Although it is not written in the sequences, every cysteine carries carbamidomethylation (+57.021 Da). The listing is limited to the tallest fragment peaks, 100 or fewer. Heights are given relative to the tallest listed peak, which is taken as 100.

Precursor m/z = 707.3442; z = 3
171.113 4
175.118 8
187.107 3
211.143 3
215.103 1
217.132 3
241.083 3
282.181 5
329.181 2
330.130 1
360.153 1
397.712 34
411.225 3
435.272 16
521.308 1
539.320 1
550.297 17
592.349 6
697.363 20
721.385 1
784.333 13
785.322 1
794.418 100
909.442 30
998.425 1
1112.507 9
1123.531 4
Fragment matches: 175.118: y1, 435.272: y3, 550.297: y4, 697.363: y5, 794.418: y6, 397.712: y6++, 909.442: y7, 1123.531: y9, 171.113: b2, 329.181: b4, 539.320: b6, 1112.507: b11, 521.308: b6-H2O, 592.349: b7-H2O, 721.385: b8-H2O, 187.107: int DV-CO, 211.143: int PL, 215.103: int DV, 282.181: int PLA, 330.130: int AEE, 360.153: int DPF, 411.225: int PLAE
First choice: VAGTPLAEEEDVDPFDFIR 99%
Mods: none
Calculated monoisotopic mass: 2119.0110 Da
Precursor error: -0.1 ppm
Protein: Biotin synthase (bioB, Q88QX2)
Residues: 233-251
Observed mass: 2119.011 Da
Order not shown by the fragments: V1-A2, G3-T4, P5-L6, A7-E10, F17-I18

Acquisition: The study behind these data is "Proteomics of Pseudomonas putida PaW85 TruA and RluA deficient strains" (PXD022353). Organism: Pseudomonas putida KT2440. Sample details: strain: PaW85 (KT2440 isogenic); material: whole cells; genotype: wild type; medium: M9 glucose + casamino acids; time: mid-log phase. The proteins were cleaved with trypsin. Instrument: LTQ Orbitrap XL.